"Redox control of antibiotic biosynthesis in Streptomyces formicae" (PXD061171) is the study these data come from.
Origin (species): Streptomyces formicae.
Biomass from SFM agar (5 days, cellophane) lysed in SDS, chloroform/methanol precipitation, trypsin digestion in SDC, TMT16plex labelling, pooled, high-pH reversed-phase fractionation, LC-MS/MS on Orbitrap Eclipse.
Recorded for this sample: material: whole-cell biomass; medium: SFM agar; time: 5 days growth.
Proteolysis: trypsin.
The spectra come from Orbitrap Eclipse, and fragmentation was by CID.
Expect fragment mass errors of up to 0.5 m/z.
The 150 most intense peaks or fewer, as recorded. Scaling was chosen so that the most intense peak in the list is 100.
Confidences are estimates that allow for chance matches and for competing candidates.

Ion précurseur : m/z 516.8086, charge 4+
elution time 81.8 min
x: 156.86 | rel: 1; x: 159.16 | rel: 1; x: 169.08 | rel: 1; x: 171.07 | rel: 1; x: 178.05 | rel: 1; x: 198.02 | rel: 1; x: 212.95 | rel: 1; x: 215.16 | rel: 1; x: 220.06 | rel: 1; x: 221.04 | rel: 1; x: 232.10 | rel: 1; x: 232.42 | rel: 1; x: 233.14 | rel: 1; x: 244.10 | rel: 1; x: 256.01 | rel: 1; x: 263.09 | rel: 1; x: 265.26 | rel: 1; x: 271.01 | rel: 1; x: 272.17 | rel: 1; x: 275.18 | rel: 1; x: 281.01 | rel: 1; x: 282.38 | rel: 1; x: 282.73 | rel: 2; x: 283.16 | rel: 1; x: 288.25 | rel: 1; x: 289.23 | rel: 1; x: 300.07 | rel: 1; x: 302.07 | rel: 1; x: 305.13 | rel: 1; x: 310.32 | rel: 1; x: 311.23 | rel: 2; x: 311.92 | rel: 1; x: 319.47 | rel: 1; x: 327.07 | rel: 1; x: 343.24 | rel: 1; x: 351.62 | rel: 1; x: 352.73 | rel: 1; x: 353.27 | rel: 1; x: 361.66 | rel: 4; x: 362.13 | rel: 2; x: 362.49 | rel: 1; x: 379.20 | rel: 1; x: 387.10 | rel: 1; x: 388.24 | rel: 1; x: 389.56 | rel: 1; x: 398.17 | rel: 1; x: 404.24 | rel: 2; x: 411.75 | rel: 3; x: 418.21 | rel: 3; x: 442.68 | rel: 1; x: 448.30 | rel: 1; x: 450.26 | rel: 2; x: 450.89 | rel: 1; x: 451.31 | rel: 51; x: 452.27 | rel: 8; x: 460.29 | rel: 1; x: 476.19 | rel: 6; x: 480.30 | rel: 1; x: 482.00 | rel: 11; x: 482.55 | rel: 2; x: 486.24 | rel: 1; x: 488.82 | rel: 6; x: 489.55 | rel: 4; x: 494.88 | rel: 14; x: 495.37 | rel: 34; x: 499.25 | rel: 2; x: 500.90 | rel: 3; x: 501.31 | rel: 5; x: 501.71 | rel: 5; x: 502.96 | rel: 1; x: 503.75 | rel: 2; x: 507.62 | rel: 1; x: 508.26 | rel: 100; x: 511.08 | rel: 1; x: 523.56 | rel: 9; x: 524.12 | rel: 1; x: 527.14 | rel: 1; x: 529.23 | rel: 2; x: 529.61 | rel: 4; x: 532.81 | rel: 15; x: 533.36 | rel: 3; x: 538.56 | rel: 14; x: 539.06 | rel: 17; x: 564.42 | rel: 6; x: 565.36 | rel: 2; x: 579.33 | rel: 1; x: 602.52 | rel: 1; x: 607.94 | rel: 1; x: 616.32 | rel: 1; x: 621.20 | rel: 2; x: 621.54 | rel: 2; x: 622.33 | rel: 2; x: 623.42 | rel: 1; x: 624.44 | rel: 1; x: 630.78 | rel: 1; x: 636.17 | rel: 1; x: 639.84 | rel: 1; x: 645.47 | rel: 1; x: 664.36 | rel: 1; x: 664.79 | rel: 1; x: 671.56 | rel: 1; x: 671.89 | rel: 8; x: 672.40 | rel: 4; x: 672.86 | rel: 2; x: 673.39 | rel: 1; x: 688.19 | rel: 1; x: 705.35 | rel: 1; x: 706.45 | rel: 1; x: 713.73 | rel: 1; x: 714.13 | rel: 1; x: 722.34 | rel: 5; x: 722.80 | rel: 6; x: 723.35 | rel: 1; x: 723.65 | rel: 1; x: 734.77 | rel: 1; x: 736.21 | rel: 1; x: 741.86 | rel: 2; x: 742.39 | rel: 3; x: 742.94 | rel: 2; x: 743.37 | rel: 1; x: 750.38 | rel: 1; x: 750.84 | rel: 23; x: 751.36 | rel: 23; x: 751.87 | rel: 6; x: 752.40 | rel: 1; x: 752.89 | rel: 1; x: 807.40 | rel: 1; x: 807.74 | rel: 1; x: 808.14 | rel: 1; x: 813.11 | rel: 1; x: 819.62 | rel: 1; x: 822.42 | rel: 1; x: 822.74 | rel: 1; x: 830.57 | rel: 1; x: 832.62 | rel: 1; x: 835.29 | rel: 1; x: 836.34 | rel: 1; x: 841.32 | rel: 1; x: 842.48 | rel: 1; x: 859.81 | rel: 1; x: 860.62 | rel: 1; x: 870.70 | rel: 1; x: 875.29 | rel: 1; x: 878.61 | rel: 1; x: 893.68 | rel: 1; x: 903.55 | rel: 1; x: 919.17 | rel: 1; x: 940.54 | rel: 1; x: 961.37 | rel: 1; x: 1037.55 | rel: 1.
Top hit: (tmtpro)-LFHIDLNGQTGIK(tmtpro) - 0.99
Monoisotopic mass: 2063.2025 Da
Mass error: +1.4 ppm
Backbone bonds with an ion: 5 of 12
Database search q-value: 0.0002
Species: Streptomyces formicae
Order taken from the database: F2-Q9
Interpreted peaks: y2^2 at 282.73 | y3^2 at 311.23 | b1 at 418.21 | y1 at 451.31 | y1 13C at 452.27 | y11-18^3 at 494.88 | y2 at 564.42 | b9^2 at 671.89 | b11^2 at 751.36